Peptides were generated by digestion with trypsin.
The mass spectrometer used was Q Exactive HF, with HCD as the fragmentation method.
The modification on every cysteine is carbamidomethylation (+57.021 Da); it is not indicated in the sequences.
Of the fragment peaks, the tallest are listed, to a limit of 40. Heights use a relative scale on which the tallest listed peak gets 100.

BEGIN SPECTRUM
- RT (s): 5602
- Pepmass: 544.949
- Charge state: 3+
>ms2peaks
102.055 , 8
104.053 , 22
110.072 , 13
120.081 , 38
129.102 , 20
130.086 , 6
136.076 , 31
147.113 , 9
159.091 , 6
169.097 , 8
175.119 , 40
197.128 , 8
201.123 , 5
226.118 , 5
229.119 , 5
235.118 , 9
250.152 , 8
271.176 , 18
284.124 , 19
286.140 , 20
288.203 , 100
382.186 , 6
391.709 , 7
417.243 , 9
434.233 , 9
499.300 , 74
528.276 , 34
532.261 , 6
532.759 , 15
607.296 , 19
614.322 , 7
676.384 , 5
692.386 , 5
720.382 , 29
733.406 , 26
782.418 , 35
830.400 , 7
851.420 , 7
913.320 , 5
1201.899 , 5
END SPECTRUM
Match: FPHPQLMPADPVQR, probability 99%
Elemental formula: C74H113N21O19S; Bond coverage: 7 of 13; Measured neutral mass: 1631.825 Da; Order taken from the database: F1-H3, P4-Q5, P8-A9, P11-Q13
Identified fragments:
- y1, 175.119
- y4, 499.300
- y4^2, 250.152
- y5, 614.322
- y7, 782.418
- y7^2, 391.709
- b3, 382.186
- b5, 607.296
- b6, 720.382
- b7, 851.420
- a6, 692.386
- int(PA), 169.097
- int(PV), 197.128
- int(PQ), 226.118
- int(PH), 235.118
- int(PAD), 284.124
- imm(M), 104.053
- imm(H), 110.072
- imm(F), 120.081